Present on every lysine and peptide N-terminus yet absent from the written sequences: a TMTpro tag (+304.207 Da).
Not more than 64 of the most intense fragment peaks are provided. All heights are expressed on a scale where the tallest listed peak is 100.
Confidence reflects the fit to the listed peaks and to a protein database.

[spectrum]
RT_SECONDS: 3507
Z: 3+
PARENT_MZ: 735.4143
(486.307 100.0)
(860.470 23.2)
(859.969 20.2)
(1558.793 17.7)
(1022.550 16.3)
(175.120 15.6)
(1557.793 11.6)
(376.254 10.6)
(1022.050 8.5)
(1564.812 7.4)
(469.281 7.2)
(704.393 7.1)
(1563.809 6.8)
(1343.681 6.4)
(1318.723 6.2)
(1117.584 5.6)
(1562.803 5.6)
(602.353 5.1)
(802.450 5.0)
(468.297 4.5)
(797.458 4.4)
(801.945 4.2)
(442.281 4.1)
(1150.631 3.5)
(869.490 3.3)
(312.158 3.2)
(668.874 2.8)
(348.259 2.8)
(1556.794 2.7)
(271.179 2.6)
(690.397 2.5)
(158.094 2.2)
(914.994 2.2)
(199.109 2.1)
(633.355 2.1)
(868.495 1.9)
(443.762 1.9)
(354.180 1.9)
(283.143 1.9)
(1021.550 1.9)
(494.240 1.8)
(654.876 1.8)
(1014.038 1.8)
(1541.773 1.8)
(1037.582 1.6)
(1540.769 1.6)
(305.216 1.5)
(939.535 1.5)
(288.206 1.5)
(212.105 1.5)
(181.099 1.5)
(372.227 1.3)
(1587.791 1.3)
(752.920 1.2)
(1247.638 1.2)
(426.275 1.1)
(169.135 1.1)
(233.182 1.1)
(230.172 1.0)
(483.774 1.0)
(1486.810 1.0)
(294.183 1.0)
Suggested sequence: APEQRPAPNAAPVDPTLR - 99%
Mods: only the fixed ones
Elemental formula: C90[13C]7H159N27[15N]2O29
Mass error: +8.0 ppm
Taxon: Mus musculus
Neutral mass: 2203.221 Da
Fragment matches: 175.120 (y1) | 288.206 (y2) | 486.307 (y4) | 797.458 (y7) | 868.495 (y8) | 939.535 (y9) | 1150.631 (y11) | 1318.723 (y13) | 801.945 (y15²⁺) | 914.994 (y17²⁺) | 376.254 (b1) | 602.353 (b3) | 443.762 (b5²⁺) | 633.355 (b9²⁺) | 668.874 (b10²⁺) | 704.393 (b11²⁺) | 752.920 (b12²⁺) | 802.450 (b13²⁺) | 859.969 (b14²⁺) | 158.094 (y1-NH3) | 271.179 (y2-NH3) | 372.227 (y3-NH3) | 468.297 (y4-H2O) | 469.281 (y4-NH3) | 869.490 (b5-NH3) | 483.774 (b6-NH3²⁺) | 1037.582 (b7-NH3) | 1486.810 (b12-H2O) | 348.259 (a1) | 181.099 (internal-PT-H2O) | 199.109 (internal-PT) | 212.105 (internal-PN) | 283.143 (internal-APN) | 312.158 (internal-PVD) | 354.180 (internal-APNA) | 305.216 (cleaved tag) | 860.470 (b14²⁺ M+1)

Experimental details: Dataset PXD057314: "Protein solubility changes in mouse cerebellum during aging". The sample was taken from Mus musculus. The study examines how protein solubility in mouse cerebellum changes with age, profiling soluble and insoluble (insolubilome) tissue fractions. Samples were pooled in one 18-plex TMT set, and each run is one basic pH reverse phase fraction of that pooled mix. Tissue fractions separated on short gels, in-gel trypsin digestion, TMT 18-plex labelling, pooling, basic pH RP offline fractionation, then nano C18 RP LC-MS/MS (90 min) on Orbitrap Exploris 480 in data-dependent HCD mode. Conditions of this sample: run type: fraction series; material: cerebellum; fraction: 42. The protein sample was treated with trypsin for digestion. The fragmentation method was HCD, and the measurements were made on Orbitrap Exploris 480.